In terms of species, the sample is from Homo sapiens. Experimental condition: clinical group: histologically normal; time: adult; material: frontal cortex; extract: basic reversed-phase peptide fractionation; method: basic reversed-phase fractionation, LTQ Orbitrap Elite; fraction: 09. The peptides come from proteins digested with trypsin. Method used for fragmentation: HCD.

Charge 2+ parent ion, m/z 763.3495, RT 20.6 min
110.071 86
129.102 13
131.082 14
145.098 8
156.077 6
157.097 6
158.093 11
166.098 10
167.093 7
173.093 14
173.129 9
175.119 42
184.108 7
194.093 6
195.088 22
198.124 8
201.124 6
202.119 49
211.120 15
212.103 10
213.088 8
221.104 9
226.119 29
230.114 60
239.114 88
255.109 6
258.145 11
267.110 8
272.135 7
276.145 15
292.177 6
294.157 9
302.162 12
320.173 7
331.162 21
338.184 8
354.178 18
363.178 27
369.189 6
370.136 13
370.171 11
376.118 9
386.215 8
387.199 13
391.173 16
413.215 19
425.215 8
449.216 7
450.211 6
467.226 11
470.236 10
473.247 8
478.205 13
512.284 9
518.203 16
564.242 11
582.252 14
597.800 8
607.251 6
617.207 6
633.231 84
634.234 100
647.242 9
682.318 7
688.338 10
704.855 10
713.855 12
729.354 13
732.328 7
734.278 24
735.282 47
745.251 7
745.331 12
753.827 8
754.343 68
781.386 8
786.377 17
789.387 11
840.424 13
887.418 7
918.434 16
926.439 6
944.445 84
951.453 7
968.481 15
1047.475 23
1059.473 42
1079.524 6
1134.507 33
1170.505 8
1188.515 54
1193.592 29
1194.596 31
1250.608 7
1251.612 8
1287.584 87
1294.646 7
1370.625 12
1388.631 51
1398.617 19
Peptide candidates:
1. HTVEN[Deamidated]GTGPSSAPDR, probability 0.99
Modifications: deamidation on N5 | Calculated mass: 1524.6805 Da | Intensity explained: 42% | Organism: Homo sapiens
Ion assignments: imm(H) = 110.07, y1-17 = 158.09, int TV-28 = 173.13, y1 = 175.12, int TV = 201.12, a2 = 211.12, int PD = 213.09, b2-18 = 221.10, b2 = 239.11, y2-18 = 272.14, b3-18 = 320.17, b3 = 338.18, y3-18 = 369.19, y3-17 = 370.17, y3 = 387.20, b4-18 = 449.22, b4 = 467.23, b5-18 = 564.24, b5 = 582.25, y7 = 729.35, precursor-18^2 = 754.34, y8 = 786.38, y9 = 887.42, y10-18 = 926.44, y10 = 944.45, y11 = 1059.47, y12-18 = 1170.51, y12 = 1188.52, y13 = 1287.58, y14-18 = 1370.63, y14 = 1388.63